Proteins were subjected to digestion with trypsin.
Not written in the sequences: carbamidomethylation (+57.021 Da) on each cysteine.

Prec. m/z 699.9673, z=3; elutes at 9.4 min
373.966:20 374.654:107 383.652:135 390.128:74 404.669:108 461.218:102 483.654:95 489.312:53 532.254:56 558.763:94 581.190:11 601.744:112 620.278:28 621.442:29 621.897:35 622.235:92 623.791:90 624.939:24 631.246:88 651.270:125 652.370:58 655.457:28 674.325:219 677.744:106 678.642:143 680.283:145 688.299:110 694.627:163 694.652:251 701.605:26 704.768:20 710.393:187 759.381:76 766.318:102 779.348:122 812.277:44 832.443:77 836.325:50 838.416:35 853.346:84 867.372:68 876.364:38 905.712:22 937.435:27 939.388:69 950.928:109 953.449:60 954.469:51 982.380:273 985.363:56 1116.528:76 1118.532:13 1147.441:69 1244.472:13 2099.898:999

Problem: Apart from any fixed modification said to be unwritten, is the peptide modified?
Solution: Negative.

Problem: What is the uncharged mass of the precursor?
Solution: 2096.880 Da, obtained as 3 × (m/z − 1.00728).

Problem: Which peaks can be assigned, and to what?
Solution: {"489.312": "y4", "652.370": "y5 +Y", "838.416": "y7 +EG", "953.449": "y8 +D", "1116.528": "y9 +Y", "558.763": "y9(2+)", "651.270": "b5", "383.652": "b6(2+) +D", "853.346": "b7 +S", "982.380": "b8 +E", "374.654": "b6-H2O(2+)", "622.235": "b10-NH3(2+)"}

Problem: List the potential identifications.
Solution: RYESDDSEYDEGYDVKK (almost certain, 99%)

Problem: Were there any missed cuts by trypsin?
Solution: Count: 2. Location: after R1 and K16.

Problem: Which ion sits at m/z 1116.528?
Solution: m/z 1116.528 corresponds to y9, i.e. the last 9 residues (YDEGYDVKK), charge 1+.